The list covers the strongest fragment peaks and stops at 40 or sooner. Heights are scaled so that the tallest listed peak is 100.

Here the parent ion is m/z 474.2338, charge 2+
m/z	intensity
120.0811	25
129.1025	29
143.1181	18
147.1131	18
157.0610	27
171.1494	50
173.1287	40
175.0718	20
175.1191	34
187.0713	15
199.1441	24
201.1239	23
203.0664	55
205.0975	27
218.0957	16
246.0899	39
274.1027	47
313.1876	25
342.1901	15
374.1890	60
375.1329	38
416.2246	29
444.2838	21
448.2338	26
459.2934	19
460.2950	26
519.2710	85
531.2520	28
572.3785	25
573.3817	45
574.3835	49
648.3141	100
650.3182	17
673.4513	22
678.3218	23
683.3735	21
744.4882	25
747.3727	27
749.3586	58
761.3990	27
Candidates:
1) ADIEAMAAR (confidence 99%)
Mods: none
Elemental formula: C38H66N12O14S
Monoisotopic mass: 946.4542 Da
Share of listed intensity explained: 22%
Bonds covered: 5 of 8
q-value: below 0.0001
Source protein: SLH domain-containing protein (Moth_2341, Q2RG12)
Location: 380-388
Protein's organism: Moorella thermoacetica
Precursor neutral mass: 946.453 Da
Residues the ladder does not order: A1-D2, M6-A8
Ions assigned:
y(1)	175.1191
b(2)	187.0713
y(4)	448.2338
y(5)	519.2710
y(6)	648.3141
y(7)	761.3990

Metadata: The analysed material came from Moorella thermoacetica ATCC 39073. Experimental condition: strain: ATCC 39073. The protease used was trypsin. Peptides were fragmented with HCD and the spectra were recorded on Orbitrap Fusion Lumos.